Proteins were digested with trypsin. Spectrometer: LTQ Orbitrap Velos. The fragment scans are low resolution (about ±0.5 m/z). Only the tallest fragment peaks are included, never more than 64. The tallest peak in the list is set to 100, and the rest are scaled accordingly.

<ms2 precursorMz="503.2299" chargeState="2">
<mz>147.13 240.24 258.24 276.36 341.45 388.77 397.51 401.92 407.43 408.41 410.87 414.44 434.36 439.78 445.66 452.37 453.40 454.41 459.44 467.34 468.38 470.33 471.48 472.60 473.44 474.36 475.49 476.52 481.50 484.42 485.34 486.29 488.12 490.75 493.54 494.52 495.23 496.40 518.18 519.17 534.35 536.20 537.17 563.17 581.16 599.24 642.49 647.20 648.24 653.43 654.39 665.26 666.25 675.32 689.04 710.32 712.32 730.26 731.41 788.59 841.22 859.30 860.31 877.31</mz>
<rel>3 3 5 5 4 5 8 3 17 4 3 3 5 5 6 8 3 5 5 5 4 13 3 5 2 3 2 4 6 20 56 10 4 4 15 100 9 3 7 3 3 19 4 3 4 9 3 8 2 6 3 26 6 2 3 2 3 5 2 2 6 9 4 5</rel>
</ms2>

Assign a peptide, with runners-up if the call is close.
[-17.0265]-QTKEEMEK (confident)

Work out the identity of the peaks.
494.52 [p-H2O^2+]; 665.26 [y5]; 536.20 [y4]; 470.33 [b4]; 859.30 [b7]; 599.24 [b5]; 647.20 [y5-H2O]; 518.18 [y4-H2O]; 666.25 [y5 iso1]; 841.22 [b7-H2O]; 730.26 [b6]; 581.16 [b5-H2O]; 860.31 [b7 iso1]; 537.17 [y4 iso1]; 471.48 [b4 iso1]; 147.13 [y1]; 712.32 [b6-H2O]; 731.41 [b6 iso1]

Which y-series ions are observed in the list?
y1, y4 and y5.